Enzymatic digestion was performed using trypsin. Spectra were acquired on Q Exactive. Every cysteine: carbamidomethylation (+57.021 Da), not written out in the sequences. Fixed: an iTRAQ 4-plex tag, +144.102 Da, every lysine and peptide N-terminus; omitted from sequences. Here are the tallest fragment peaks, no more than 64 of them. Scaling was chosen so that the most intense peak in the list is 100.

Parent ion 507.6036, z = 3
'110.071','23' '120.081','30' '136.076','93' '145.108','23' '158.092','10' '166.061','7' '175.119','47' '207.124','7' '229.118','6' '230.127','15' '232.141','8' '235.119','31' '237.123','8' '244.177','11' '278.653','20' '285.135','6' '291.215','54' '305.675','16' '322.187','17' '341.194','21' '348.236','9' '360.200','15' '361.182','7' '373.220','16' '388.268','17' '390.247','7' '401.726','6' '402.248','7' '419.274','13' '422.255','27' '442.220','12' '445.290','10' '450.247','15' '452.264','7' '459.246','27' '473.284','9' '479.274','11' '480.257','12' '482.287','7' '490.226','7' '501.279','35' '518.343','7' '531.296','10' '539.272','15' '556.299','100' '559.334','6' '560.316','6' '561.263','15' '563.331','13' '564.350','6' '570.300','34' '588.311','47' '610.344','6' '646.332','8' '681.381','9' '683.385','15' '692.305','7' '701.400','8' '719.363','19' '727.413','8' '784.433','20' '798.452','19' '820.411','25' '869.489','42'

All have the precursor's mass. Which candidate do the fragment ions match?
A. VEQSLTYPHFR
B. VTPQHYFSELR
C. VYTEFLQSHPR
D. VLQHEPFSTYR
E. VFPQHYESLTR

Option A. Count the b and y ions that match: 13 for A, 2 for B, 2 for C, 2 for D and 2 for E.

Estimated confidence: 99%
Fragment ions: y1 = 175.119; y2 = 322.187; y3 = 459.246; y3++ = 230.127; y4 = 556.299; y4++ = 278.653; y5 = 719.363; y6 = 820.411; b1 = 244.177; b2 = 373.220; b3 = 501.279; b4 = 588.311; b5 = 701.400; y1-NH3 = 158.092; y3-NH3 = 442.220; y4-NH3 = 539.272; b4-H2O = 570.300; b5-H2O = 683.385; b6-H2O = 784.433; a3 = 473.284; a4 = 560.316; PH-CO internal = 207.124; PH internal = 235.119; HF internal = 285.135; imm(H) = 110.071; imm(F) = 120.081; imm(Y) = 136.076; whole tag = 145.108